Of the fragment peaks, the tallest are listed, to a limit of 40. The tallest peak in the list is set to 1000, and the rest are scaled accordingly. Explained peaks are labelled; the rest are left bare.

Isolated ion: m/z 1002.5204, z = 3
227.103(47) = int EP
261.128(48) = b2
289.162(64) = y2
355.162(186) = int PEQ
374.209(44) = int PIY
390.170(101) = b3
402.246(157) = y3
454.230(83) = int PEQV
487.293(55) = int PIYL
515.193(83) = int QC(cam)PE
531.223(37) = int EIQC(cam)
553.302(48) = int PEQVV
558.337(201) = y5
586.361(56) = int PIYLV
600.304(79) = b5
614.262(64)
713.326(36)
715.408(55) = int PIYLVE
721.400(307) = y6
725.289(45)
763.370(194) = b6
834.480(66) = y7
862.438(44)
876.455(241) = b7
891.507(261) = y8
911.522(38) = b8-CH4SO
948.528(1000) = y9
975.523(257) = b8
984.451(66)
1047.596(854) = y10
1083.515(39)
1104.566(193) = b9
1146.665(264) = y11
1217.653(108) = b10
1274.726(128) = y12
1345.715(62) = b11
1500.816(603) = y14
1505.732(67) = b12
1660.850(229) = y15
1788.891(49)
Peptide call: LM(ox)EPIYLVEIQC(cam)PEQVVGGIYGVLNR [confident]
Formula: C135H217N33O40S2
Monoisotopic mass: 3004.5402 Da
Mass error: -0.3 ppm
Intensity explained: 95%
Bonds covered: 20 of 25
Stretches of unproven order: L1-M2, P4-I5, P13-E14, G22-V23, N25-R26

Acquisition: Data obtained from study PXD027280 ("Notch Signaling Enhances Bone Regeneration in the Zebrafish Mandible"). The sample originates from Danio rerio. Sample details: material: regenerating mandible tissue. Cleaved with trypsin. MS instrument: Q Exactive HF. These are deconvoluted peaks, so an ion of higher charge, the precursor included, can appear at its 1+ m/z.